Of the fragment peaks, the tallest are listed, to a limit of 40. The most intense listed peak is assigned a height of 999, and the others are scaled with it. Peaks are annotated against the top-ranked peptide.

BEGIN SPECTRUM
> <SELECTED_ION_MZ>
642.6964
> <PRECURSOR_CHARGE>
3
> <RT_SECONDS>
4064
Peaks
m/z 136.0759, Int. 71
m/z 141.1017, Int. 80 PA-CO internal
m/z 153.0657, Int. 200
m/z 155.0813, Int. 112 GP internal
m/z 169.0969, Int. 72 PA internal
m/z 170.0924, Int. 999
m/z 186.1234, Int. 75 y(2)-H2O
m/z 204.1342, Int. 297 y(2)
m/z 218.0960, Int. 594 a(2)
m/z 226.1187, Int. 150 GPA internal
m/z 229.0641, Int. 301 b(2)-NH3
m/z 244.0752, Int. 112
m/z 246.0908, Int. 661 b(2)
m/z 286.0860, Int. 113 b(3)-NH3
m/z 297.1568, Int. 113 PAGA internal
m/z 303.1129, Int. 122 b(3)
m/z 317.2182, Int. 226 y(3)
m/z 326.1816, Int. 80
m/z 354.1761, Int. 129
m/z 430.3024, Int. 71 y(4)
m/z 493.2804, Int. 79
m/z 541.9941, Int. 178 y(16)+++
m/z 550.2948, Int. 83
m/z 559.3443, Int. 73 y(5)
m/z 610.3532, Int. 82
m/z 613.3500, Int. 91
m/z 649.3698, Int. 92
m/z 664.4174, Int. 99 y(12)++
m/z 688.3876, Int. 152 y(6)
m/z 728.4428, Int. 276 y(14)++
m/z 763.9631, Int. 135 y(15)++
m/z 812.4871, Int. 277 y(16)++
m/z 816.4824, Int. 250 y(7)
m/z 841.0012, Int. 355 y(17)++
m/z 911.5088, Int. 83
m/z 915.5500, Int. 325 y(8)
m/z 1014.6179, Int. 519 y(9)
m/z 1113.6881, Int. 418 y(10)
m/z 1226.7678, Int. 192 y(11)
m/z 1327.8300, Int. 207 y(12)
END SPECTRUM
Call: NMGPAGATLVVVKEEILGK
Probability: 99%
Modifications: none
Elemental formula: C85H148N22O26S
Monoisotopic mass: 1925.0656 Da
Backbone bonds with an ion: 15 of 18
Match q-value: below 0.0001
Order not shown by the fragments: N1-M2, G6-A7, G18-K19

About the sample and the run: Biological source: Maribacter sp. MAR_2009_72. The sample: strain: MAR_2009_72 (DSM 29384); material: cells; medium: HaHa_100V with 0.3 g/L casamino acids; treatment: galactose; dose: 2 g/L; time: harvest at OD600 0.25. Proteins were digested with trypsin. Instrument: Q Exactive HF (fragmentation by HCD).